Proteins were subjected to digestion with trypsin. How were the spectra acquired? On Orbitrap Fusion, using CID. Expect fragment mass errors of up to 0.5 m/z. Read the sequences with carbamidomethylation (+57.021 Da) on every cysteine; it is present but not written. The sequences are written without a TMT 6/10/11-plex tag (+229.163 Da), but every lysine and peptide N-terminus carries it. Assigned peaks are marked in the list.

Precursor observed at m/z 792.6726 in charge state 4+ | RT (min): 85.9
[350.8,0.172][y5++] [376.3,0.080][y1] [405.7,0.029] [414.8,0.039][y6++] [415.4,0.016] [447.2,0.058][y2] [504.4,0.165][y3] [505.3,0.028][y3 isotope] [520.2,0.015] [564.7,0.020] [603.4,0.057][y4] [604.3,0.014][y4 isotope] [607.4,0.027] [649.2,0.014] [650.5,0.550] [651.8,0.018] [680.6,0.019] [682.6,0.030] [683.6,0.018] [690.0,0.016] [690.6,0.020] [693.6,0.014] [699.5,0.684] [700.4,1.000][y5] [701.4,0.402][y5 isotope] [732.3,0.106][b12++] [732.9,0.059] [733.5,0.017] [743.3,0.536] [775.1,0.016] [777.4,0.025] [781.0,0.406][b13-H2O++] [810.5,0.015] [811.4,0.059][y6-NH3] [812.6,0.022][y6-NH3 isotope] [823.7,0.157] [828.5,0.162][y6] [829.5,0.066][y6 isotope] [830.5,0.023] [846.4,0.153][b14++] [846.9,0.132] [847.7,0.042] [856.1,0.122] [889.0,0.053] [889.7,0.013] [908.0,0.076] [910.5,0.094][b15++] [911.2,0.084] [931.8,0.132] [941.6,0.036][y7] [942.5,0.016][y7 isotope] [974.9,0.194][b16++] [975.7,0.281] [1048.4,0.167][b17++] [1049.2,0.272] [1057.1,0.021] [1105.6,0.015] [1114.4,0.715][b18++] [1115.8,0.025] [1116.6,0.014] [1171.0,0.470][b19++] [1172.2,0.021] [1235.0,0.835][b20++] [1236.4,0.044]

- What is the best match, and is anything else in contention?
  IINGGEHADNNVDIQEFMIQPVGAK [almost certain]